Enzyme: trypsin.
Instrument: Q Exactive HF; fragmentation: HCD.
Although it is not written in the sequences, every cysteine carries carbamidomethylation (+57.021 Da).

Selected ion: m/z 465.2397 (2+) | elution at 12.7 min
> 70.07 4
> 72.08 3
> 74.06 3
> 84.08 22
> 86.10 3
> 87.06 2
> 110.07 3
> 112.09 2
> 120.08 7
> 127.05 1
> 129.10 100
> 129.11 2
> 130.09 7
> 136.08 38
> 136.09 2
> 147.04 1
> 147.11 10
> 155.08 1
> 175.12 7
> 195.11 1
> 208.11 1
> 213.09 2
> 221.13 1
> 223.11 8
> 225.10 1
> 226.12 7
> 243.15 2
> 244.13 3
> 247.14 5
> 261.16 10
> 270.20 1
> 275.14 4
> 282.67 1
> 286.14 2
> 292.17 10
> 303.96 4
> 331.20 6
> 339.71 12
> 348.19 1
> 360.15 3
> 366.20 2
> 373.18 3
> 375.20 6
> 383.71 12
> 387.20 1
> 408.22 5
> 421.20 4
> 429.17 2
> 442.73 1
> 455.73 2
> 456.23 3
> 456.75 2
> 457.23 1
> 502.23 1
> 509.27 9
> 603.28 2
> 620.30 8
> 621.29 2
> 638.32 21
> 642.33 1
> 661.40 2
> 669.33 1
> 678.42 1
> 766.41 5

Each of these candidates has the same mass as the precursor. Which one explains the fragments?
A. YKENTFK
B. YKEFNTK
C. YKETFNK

C.

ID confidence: 99%
Annotation: 74.06 imm T; 84.08 imm K-NH3; 87.06 imm N; 120.08 imm F; 129.10 y1-H2O+; 130.09 y1-NH3+; 136.08 imm Y; 147.11 y1+; 243.15 y2-H2O+; 244.13 y2-NH3+; 261.16 y2+; 275.14 b2-NH3+; 292.17 b2+; 375.20 y6-NH3++; 383.71 y6++; 408.22 y3+; 421.20 b3+; 456.23 prec-H2O++; 509.27 y4+; 620.30 y5-H2O+; 621.29 y5-NH3+; 638.32 y5+; 669.33 b5+; 766.41 y6+